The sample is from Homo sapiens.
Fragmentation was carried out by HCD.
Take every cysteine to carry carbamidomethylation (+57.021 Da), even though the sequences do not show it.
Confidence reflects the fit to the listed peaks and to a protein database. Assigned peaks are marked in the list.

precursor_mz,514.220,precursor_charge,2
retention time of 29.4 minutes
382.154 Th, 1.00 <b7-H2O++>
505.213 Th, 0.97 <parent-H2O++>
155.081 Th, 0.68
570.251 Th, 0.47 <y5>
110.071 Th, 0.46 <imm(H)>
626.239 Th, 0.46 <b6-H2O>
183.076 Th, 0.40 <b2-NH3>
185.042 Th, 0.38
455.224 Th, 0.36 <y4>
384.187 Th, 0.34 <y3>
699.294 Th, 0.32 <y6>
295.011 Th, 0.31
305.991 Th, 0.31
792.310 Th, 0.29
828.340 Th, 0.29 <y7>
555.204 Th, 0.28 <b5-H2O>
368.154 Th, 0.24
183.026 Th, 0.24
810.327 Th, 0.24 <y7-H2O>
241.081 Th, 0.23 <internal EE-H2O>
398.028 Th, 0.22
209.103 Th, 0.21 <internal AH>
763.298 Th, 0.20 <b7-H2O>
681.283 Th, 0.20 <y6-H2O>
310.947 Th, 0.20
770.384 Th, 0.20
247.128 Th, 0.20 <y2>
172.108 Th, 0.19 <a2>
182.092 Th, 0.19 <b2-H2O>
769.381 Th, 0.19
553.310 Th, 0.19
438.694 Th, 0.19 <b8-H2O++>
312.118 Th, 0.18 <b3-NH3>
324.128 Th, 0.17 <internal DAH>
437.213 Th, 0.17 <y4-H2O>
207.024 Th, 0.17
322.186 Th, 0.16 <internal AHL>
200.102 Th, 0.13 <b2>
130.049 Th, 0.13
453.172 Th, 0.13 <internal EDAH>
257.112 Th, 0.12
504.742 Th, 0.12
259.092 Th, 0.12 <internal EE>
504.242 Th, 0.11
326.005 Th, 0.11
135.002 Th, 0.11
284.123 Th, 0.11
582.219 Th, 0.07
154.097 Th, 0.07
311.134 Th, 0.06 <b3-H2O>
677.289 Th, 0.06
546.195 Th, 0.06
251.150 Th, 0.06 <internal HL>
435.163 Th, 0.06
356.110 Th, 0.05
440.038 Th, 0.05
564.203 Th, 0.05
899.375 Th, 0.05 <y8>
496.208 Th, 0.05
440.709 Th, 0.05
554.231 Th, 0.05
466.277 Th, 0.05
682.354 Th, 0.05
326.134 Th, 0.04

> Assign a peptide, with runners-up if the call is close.
QAEEDAHLD
Estimated confidence: 99%

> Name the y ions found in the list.
y2, y3, y4, y5, y6, y7 and y8.

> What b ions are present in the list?
b2.